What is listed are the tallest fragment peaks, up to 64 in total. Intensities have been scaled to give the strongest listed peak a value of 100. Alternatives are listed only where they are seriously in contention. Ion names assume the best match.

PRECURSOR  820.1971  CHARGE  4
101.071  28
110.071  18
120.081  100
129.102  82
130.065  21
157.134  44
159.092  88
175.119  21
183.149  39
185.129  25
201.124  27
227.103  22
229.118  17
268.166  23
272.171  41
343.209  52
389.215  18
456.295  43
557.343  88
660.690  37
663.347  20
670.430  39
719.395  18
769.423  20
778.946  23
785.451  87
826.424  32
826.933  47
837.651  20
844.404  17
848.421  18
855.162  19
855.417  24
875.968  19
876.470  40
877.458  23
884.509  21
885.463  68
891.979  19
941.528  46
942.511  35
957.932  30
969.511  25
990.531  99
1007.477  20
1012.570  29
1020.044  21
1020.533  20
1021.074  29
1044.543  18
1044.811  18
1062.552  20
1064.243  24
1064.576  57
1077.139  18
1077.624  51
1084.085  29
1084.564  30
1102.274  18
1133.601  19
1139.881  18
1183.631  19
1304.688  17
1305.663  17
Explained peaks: 557.343 is y5, 785.451 is y7, 343.209 is y3, 941.528 is y9, 157.134 is a2, 456.295 is y4, 670.430 is y6, 1084.085 is b21^2, 1012.570 is y10, 101.071 is imm. Q, 185.129 is b2, 268.166 is b3-H2O, 175.119 is y1, 884.509 is y8, 1133.601 is b22^2, 1304.688 is b26^2
Peptide: AITEALDAKLEEVQAQADKAAVAGVDLTLPAR
Chance of being right: 0.90
Mods: none | Bond coverage: 11 of 31 | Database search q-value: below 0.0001 | Source protein: Phenylalanine--tRNA ligase alpha subunit (pheS, B2UP39) | Location: 67-98 | Taxon: Akkermansia muciniphila

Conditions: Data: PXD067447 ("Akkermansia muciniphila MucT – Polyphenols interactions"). Material from Akkermansia muciniphila ATCC BAA-835 was analysed. Recorded for this sample: strain: MucT (ATCC BAA-835); material: cells; medium: basal medium; treatment: vehicle control; time: 21 h. The proteins underwent trypsin digestion. Instrument and fragmentation method: Orbitrap Exploris 480, HCD.